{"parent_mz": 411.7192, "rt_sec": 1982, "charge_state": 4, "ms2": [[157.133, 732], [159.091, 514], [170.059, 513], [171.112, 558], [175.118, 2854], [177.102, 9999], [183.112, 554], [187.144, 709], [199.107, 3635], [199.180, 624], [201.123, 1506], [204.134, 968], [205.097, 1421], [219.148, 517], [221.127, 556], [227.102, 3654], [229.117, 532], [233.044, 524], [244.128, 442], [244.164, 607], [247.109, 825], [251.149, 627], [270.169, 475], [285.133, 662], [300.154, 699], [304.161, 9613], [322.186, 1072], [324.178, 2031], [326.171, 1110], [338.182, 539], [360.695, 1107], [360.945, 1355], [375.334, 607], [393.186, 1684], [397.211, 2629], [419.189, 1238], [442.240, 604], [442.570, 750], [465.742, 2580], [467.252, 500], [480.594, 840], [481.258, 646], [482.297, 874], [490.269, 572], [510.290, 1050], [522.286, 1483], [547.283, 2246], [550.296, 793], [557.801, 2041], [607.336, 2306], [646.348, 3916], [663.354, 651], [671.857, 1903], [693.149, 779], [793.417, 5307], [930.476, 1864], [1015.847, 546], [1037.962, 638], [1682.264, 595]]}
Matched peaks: 175.12 -> y1 +R; 304.16 -> y2 +E; 419.19 -> y3 +D; 547.28 -> y4 +K; 646.35 -> y5 +V; 793.42 -> y6 +F; 397.21 -> y6++; 930.48 -> y7 +H; 465.74 -> y7++; 522.29 -> y8++ +L; 557.80 -> y9++ +A; 607.34 -> y10++ +V; 671.86 -> y11++ +E; 480.59 -> y12+++ +P; 360.70 -> y12++++; 205.10 -> b2 +GF; 177.10 -> a2; 171.11 -> internal-VA; 199.11 -> internal-PE-CO; 201.12 -> internal-EV-CO; 227.10 -> internal-PE; 229.12 -> internal-EV; 244.13 -> internal-KD; 251.15 -> internal-LH; 285.13 -> internal-HF; 300.15 -> internal-EVA; 322.19 -> internal-ALH; 326.17 -> internal-PEV; 510.29 -> internal-PEVAL; 360.95 -> y12++++ iso1
Candidate: GFPEVALHFVKDER (99%)
Elemental formula: C76H114N20O21; Cleavages seen: 12 of 13; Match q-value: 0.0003

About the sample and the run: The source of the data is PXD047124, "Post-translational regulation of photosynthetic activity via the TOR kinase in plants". The sample was prepared from Nicotiana benthamiana. The sample: material: leaf; treatment: vehicle (DMSO). The sample was digested using trypsin. Note that the data were acquired on Q Exactive with HCD fragmentation.